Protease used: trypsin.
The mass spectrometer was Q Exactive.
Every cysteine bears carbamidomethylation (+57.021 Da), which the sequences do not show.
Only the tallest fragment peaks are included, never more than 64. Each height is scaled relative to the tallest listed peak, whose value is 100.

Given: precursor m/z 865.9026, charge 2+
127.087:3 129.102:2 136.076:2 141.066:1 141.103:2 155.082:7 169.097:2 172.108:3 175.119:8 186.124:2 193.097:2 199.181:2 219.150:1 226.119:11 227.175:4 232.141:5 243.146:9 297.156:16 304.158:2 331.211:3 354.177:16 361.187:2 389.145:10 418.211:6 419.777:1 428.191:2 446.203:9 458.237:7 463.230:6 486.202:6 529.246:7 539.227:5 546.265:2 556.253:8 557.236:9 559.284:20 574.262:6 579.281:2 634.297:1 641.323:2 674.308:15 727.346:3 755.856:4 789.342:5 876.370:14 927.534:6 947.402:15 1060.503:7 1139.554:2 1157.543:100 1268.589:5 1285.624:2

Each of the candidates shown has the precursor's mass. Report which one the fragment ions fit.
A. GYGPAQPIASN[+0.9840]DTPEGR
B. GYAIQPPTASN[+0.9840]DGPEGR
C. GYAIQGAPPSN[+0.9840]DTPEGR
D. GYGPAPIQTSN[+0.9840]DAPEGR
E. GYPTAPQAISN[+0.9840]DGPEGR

Pick A, GYGPAQPIASN[+0.9840]DTPEGR. Matched fragment ions of the b and y series: 17 for A, 5 for B, 9 for C, 9 for D and 5 for E.

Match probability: 99%
Peak identities: 127.087 = int(GP-CO); 136.076 = immonium Y; 141.103 = int(PA-CO); 155.082 = int(GP); 169.097 = int(PA); 175.119 = y1; 193.097 = a2; 226.119 = int(QP); 232.141 = y2; 297.156 = int(PAQ); 354.177 = int(GPAQ); 361.187 = y3; 418.211 = a5; 428.191 = b5-H2O; 446.203 = b5; 458.237 = y4; 546.265 = a6; 556.253 = b6-H2O; 557.236 = b6-NH3; 559.284 = y5; 574.262 = b6; 579.281 = y11^2; 634.297 = y12-H2O^2; 674.308 = y6; 727.346 = y14^2; 755.856 = y15^2; 789.342 = y7; 876.370 = y8; 947.402 = y9; 1060.503 = y10; 1139.554 = y11-H2O; 1157.543 = y11; 1268.589 = y12-NH3; 1285.624 = y12